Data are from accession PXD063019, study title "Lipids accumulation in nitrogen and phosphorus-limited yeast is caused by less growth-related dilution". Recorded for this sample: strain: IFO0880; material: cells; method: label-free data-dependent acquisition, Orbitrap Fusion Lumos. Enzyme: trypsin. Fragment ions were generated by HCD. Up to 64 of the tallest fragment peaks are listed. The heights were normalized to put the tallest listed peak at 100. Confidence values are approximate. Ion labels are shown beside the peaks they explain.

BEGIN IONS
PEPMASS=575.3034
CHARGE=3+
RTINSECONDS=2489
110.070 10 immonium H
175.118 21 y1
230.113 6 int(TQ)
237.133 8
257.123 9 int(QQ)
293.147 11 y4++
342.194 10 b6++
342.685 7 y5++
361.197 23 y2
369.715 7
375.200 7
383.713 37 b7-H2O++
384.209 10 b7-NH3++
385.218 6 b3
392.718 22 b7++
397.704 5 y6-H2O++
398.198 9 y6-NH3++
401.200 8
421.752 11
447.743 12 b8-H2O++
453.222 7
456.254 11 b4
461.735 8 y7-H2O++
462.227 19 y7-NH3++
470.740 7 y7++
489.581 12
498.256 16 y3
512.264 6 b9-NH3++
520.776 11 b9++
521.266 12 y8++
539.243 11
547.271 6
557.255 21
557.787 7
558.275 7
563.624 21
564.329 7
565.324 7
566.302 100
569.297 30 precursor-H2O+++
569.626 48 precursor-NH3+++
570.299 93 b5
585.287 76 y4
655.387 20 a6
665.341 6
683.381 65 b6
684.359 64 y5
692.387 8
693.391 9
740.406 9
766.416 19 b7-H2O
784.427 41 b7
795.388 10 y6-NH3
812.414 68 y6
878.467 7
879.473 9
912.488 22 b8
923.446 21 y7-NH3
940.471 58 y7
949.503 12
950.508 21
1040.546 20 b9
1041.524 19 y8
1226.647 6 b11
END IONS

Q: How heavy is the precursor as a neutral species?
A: 1722.888 Da, which is the difference m/z − 1.00728 multiplied by 3.

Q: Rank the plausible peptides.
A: REVANLTQQVSHWR (99%)

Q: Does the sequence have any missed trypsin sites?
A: Missed after R1; count 1.

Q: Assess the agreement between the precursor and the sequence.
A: A theoretical m/z of 575.3044 puts the error at -1.8 ppm.